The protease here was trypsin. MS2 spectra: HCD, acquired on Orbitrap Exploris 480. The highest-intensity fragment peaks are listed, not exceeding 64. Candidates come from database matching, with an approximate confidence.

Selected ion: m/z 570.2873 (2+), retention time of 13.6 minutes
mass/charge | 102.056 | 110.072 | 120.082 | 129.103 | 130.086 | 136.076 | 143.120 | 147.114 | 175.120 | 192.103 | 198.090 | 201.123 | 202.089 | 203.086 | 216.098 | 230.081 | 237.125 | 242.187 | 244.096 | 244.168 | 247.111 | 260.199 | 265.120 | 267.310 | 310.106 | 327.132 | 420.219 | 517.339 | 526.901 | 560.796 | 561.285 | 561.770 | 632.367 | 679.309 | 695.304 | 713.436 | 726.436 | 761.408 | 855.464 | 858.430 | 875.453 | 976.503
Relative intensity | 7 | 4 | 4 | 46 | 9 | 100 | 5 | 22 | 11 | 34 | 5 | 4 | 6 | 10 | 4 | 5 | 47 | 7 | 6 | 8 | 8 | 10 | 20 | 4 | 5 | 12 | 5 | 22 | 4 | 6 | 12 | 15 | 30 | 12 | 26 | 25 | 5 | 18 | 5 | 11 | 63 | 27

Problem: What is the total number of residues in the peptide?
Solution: Length: 10 residues.

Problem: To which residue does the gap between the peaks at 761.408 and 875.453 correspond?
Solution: Between the peaks lies a gap of 114.045, matching asparagine (N), for which the residue mass is 114.043.

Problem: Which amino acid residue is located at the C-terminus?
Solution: Lysine (K)

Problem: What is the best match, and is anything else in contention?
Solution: {"YTNEDGTVIK": "99%"}

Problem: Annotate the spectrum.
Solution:
- y1, 147.114
- y2, 260.199
- y5, 517.339
- y6, 632.367
- y7, 761.408
- y8, 875.453
- y9, 976.503
- b2, 265.120
- y1-H2O, 129.103
- y1-NH3, 130.086
- y2-H2O, 242.187
- y8-NH3, 858.430
- b2-H2O, 247.111
- a2, 237.125
- precursor-H2O^2, 561.285
- precursor-NH3^2, 561.770
- TN-H2O internal, 198.090
- TV internal, 201.123
- TN internal, 216.098
- NE internal, 244.096
- immonium E, 102.056
- immonium Y, 136.076

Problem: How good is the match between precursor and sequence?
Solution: By calculation the m/z is 570.2826, which means an error of +8.3 ppm.

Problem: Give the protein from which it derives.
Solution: Ig-like domain (Group 3) (SAMN02745218_00006, A0A1M4S7Z5, Desulfofundulus australicus), residues 290 to 299.

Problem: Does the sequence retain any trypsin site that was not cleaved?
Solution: None were missed.

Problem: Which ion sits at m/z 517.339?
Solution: The ion y5 accounts for m/z 517.339: the last 5 residues (GTVIK), charge 1+.